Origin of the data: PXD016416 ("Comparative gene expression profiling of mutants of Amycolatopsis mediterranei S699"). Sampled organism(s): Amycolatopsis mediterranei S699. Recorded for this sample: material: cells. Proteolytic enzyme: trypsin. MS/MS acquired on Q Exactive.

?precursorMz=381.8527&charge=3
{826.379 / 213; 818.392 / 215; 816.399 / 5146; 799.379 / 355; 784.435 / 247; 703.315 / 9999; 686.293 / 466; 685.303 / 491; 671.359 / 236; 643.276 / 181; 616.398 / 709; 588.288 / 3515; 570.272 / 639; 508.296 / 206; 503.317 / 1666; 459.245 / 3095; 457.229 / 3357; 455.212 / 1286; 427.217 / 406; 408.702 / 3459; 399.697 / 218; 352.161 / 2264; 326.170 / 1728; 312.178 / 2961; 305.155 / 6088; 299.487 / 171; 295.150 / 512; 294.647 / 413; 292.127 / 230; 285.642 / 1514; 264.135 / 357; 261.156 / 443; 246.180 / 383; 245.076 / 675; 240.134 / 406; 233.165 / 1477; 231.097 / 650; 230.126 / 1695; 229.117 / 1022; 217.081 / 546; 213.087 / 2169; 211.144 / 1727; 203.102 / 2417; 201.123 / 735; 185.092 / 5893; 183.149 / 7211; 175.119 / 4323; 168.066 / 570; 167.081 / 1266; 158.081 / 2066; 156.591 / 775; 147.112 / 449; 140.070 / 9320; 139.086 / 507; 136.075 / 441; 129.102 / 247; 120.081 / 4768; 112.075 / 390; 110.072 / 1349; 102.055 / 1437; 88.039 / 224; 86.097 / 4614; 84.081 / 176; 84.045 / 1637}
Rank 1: ETPLDEFHR
Estimated confidence: 0.99
Matched intensity: 75% | Cleavages seen: 7 of 8 | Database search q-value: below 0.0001 | From protein: Protein translocase subunit SecA (secA, A0A9R0NSB5) | Organism: Amycolatopsis mediterranei | Measured neutral mass: 1142.536 Da
Peak assignments:
m/z 703.315: y5
m/z 183.149: internal PL-CO
m/z 305.155: y7+++
m/z 816.399: y6
m/z 120.081: Imm-F
m/z 86.097: Imm-L/I
m/z 175.119: y1
m/z 588.288: y4
m/z 408.702: y6++
m/z 457.229: y7++
m/z 459.245: y3
m/z 312.178: y2
m/z 203.102: a2
m/z 352.161: y5++
m/z 213.087: b2-H2O
m/z 326.170: internal PLD
m/z 211.144: internal PL
m/z 230.126: y3++
m/z 84.045: Imm-E-H2O
m/z 285.642: y4-H2O++
m/z 102.055: a1
m/z 110.072: Imm-H
m/z 455.212: internal PLDE
m/z 229.117: internal LD
m/z 156.591: y2++
m/z 201.123: internal LD-CO
m/z 245.076: internal DE
m/z 231.097: b2
m/z 570.272: y4-H2O
m/z 217.081: internal DE-CO
m/z 295.150: y2-NH3
m/z 685.303: b6
m/z 686.293: y5-NH3
m/z 294.647: y4++
m/z 427.217: internal TPLD
m/z 799.379: y6-NH3
m/z 88.039: Imm-D
m/z 399.697: y6-H2O++